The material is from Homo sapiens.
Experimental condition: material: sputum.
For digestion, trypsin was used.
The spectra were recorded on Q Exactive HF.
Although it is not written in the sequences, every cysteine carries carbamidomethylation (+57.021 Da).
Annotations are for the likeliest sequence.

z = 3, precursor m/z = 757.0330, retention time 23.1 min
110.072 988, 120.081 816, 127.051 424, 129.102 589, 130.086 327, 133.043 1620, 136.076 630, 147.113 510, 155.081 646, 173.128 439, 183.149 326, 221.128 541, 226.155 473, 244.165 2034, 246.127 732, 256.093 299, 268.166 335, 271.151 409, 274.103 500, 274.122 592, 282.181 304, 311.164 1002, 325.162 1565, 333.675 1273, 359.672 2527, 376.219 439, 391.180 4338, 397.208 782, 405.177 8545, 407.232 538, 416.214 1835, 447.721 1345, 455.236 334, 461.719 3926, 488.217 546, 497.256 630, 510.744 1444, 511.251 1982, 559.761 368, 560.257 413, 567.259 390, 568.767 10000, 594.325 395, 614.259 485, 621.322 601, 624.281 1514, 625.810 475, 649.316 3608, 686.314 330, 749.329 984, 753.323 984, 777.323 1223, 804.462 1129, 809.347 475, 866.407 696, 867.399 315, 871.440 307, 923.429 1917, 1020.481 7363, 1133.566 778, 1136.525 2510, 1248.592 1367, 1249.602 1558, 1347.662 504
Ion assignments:
y1 +K: 147.113
y2 +P: 244.165
y3 +Y: 407.232
y4 +C: 567.259
y5 +G: 624.281
y6 +E: 753.323
y7 +L: 866.407
y8 +G: 923.429
y9 +P: 1020.481
y9 2+: 510.744
y10 +L: 1133.566
y11 +D: 1248.592
y12 +V: 1347.662
b2 +RN: 271.151
b4 +PS: 455.236
b6 +GH: 649.316
b6 2+: 325.162
b7 +C: 809.347
b7 2+: 405.177
b8 2+ +L: 461.719
b9 2+ +V: 511.251
b10 +D: 1136.525
b10 2+: 568.767
b11 +L: 1249.602
y1-H2O: 129.102
y1-NH3: 130.086
y2-H2O: 226.155
b10-H2O 2+: 559.761
b10-NH3 2+: 560.257
a6: 621.322
internal PG: 155.081
internal CL-CO: 246.127
internal LPG: 268.166
internal CL: 274.122
internal PGLE: 397.208
internal CLVD: 488.217
internal PGLEGC: 614.259
Imm-H: 110.072
Imm-C(cam): 133.043
Imm-Y: 136.076
Ranking:
1. RNPSGHCLVDLPGLEGCYPK, probability 99%
Mods: only the fixed ones
Elemental formula: C97H153N29O30S2
Monoisotopic mass: 2268.0780 Da
Mass error: -0.3 ppm
Explained intensity: 75%
Backbone bonds with an ion: 16 of 19
Species: Homo sapiens
Termini: one end was not made by the enzyme
Residues the ladder does not order: R1-N2, P3-S4, G5-H6